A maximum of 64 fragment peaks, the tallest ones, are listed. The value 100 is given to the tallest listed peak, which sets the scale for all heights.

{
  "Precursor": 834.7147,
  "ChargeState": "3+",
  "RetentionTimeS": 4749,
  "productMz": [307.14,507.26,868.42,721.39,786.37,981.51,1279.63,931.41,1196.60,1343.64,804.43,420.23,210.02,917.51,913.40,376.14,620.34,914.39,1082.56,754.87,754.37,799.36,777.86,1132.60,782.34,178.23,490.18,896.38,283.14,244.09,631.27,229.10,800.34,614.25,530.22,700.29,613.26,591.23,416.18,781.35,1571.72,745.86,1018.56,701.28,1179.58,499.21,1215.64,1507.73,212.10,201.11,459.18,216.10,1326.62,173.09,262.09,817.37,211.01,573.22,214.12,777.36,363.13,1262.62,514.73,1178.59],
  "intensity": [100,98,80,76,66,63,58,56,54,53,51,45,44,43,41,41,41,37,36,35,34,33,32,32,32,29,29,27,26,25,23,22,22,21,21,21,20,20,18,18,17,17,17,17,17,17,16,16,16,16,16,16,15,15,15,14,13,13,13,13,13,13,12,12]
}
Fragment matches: b2 (173.09); internal PM-CO (201.11); internal NP (212.10); internal VN (214.12); internal NT (216.10); internal PM (229.10); internal QD (244.09); internal M(+15.99)N (262.09); b3-H2O (283.14); y2 (307.14); internal M(+15.99)NT (363.13); internal PMM(+15.99) (376.14); b4 (416.18); y3 (420.23); internal TQDN (459.18); internal NPMM(+15.99) (490.18); y4 (507.26); b5 (530.22); internal PMM(+15.99)NT (591.23); b6-H2O (613.26); b6-NH3 (614.25); y5 (620.34); b6 (631.27); b7-H2O (700.29); b7-NH3 (701.28); y6 (721.39); y13-CH4SO^2 (754.37); y13-CH4SO^2 iso1 (754.87); y13-H2O^2 (777.36); y13-NH3^2 (777.86); y13^2 (786.37); b8-H2O (799.36); b8-NH3 (800.34); y7-CH4SO (804.43); b8 (817.37); y7 (868.42); b9-H2O (913.40); b9-NH3 (914.39); y8-CH4SO (917.51); b9 (931.41); y8 (981.51); y9-CH4SO (1018.56); y9 (1082.56); y10-CH4SO (1132.60); y10-H2O (1178.59); y10-NH3 (1179.58); y10 (1196.60); y11-CH4SO (1279.63); y11-NH3 (1326.62); y11 (1343.64); y13-CH4SO (1507.73); y13 (1571.72)
Putative peptide: ATQDNTSVNPMM(+15.99)NTLM(+15.99)TLSLC(+57.02)K (confidence 90%) / ATQDNTSVNPM(+15.99)MNTLM(+15.99)TLSLC(+57.02)K (confidence 5%)
Mods: oxidation on M12, oxidation on M16 and carbamidomethylation on C21; Calculated mass: 2501.1270 Da; Explained intensity: 87%; Cleavages seen: 16 of 21; Residues the ladder does not order: A1-T2, Q3-D4, S7-V8, P10-M11, C21-K22

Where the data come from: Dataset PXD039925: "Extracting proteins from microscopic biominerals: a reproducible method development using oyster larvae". The sample was obtained from Magallana hongkongensis. Sample conditions: material: larval shell; time: larva. Proteins were cut into peptides with trypsin. Precursors were fragmented using HCD; instrument: Orbitrap Fusion Lumos.